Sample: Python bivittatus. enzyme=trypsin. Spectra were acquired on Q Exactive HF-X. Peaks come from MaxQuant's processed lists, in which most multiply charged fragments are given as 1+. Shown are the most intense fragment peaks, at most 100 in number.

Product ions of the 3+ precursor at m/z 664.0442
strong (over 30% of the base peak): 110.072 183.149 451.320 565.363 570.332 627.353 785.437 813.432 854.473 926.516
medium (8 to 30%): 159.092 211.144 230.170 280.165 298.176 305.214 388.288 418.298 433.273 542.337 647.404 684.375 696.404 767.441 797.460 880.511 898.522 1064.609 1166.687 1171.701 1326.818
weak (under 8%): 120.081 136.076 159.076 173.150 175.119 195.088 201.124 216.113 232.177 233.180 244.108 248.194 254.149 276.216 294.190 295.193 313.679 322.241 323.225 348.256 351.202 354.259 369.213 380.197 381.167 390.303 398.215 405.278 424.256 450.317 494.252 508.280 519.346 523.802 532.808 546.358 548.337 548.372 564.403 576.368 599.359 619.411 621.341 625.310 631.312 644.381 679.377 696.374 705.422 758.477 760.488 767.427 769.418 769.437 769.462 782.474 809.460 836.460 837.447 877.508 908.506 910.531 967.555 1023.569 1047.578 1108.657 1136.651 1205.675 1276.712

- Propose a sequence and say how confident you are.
  (tmtpro)-QHGWLPISAMNK(tmtpro), probability 99%

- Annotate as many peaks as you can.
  {"110.072": "Imm-H", "159.076": "internal-SA", "159.092": "Imm-W", "183.149": "internal-LP-CO", "195.088": "internal-HG", "201.124": "internal-IS", "211.144": "internal-LP", "216.113": "internal-GW-CO", "244.108": "internal-GW", "280.165": "internal-PIS-H2O", "298.176": "internal-PIS", "305.214": "whole tag", "369.213": "internal-PISA", "381.167": "internal-HGW", "398.215": "b4-H2O++", "405.278": "a1", "433.273": "b1", "451.320": "y1", "494.252": "internal-HGWL", "523.802": "y7-H2O++", "532.808": "y7++", "542.337": "a2", "548.337": "y2-NH3", "565.363": "y2", "570.332": "b2", "599.359": "a3", "627.353": "b3", "679.377": "y3-NH3", "696.404": "y3", "767.441": "y4", "785.437": "a4", "813.432": "b4", "836.460": "y5-H2O", "837.447": "y5-NH3", "854.473": "y5", "898.522": "a5", "908.506": "b5-H2O", "926.516": "b5", "967.555": "y6", "1023.569": "b6", "1047.578": "y7-NH3", "1064.609": "y7", "1108.657": "a7", "1136.651": "b7", "1205.675": "b8-H2O", "1276.712": "b9-H2O"}

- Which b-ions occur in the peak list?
  b1, b2, b3, b4, b5, b6 and b7.

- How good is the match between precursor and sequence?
  m/z (calc) = 664.0445; error = -0.4 ppm.

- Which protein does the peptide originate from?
  NADH dehydrogenase [ubiquinone] flavoprotein 2, mitochondrial isoform X1 (LOC103066080, A0A9F2WDI3), residues 85 to 96.